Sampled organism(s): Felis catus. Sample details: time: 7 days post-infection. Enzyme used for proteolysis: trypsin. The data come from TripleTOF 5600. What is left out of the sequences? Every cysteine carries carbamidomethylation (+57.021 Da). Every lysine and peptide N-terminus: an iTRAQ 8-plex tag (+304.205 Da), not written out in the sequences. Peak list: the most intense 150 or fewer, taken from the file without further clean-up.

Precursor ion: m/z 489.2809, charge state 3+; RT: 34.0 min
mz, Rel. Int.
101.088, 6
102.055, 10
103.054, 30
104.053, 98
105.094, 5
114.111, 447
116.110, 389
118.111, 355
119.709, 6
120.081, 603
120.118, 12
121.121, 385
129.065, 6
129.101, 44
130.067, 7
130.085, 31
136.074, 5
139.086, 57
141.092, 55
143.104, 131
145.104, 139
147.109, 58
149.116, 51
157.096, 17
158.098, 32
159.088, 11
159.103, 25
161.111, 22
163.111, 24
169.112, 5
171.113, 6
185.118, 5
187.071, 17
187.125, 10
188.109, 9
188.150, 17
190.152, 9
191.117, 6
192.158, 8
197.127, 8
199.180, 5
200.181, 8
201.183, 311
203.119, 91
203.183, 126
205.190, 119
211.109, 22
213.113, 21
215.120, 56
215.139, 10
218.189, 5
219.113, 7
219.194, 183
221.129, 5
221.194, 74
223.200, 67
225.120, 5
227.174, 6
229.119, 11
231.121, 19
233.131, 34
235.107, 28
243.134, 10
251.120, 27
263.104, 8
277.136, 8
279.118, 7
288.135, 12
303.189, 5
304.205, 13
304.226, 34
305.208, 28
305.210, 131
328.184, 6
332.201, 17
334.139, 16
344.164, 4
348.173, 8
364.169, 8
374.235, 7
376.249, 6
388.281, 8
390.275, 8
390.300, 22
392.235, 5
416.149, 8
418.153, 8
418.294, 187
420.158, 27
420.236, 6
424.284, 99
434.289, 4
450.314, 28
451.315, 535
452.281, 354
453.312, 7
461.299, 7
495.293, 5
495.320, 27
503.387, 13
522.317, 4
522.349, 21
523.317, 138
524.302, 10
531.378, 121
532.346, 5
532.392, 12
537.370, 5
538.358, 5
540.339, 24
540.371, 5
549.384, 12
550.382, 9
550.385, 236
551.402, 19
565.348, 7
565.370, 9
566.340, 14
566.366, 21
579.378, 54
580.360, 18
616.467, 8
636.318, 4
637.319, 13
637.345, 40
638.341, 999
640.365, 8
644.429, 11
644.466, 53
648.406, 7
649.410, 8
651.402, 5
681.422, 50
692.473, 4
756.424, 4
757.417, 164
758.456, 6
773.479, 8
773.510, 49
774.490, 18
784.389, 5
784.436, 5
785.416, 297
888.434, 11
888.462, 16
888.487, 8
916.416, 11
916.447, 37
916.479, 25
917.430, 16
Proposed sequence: FADFMVK (0.99)
Mods: only the fixed ones; Theoretical neutral mass: 1464.8260 Da; Matched intensity: 55%; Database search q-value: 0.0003; Neutral mass: 1464.821 Da
Peak identities: 451.315 (y1), 550.385 (y2), 681.422 (y3), 452.281 (b1), 523.317 (b2), 638.341 (b3), 785.416 (b4), 916.447 (b5), 434.289 (y1-NH3), 424.284 (a1), 495.320 (a2), 757.417 (a4), 187.071 (internal AD), 334.139 (internal ADF), 104.053 (imm. M), 305.210 (cleaved tag), 114.111 (tag reporter), 116.110 (tag reporter), 118.111 (tag reporter), 120.118 (tag reporter), 121.121 (tag reporter)